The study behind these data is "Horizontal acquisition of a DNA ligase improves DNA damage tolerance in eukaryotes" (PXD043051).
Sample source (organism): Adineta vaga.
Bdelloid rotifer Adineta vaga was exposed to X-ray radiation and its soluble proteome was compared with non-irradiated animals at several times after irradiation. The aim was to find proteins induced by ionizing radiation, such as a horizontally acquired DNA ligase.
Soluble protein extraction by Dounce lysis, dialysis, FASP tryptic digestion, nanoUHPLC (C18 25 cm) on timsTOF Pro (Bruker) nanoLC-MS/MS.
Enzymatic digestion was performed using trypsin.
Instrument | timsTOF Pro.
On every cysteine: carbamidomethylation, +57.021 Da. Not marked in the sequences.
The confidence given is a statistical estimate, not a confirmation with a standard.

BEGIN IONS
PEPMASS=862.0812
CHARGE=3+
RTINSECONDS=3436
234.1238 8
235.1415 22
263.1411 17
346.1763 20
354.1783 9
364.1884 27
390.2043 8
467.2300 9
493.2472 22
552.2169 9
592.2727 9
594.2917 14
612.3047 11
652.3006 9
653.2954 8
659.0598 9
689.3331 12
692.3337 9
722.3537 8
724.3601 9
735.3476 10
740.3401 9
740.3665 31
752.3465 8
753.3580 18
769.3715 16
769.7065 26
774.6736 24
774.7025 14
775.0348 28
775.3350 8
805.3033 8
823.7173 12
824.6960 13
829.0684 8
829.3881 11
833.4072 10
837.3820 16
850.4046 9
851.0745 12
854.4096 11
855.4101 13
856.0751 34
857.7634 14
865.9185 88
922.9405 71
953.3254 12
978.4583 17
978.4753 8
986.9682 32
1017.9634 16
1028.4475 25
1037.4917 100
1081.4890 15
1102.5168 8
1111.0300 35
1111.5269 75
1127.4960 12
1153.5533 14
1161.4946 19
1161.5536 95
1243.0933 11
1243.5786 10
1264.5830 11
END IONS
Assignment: VYTFTQNPQQLHVFETCTNTR [firm]
Theoretical neutral mass: 2583.2176 Da; Error: +1.6 ppm; Backbone bonds with an ion: 14 of 20; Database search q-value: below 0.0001
Fragment annotation: 1037.4917 is y17(2+), 1161.5536 is y19(2+), 865.9185 is y14(2+), 1111.5269 is y18(2+) isotope, 922.9405 is y15(2+), 1111.0300 is y18(2+), 856.0751 is prec-H2O(3+), 986.9682 is y16(2+), 740.3665 is b6, 775.0348 is y19(3+) isotope, 364.1884 is b3, 1028.4475 is y8, 493.2472 is b4-H2O, 235.1415 is a2, 346.1763 is b3-H2O, 753.3580 is y12(2+), 978.4583 is y16-NH3(2+), 263.1411 is b2, 837.3820 is b7-NH3, 774.7025 is y19(3+), 594.2917 is b5-H2O, 689.3331 is y11(2+), 1127.4960 is y9, 1243.0933 is y20(2+), 612.3047 is b5, 854.4096 is b7, 1264.5830 is y10, 354.1783 is internal PQQ, 722.3537 is b6-H2O, 390.2043 is y3, 752.3465 is y6, 1102.5168 is y18-NH3(2+)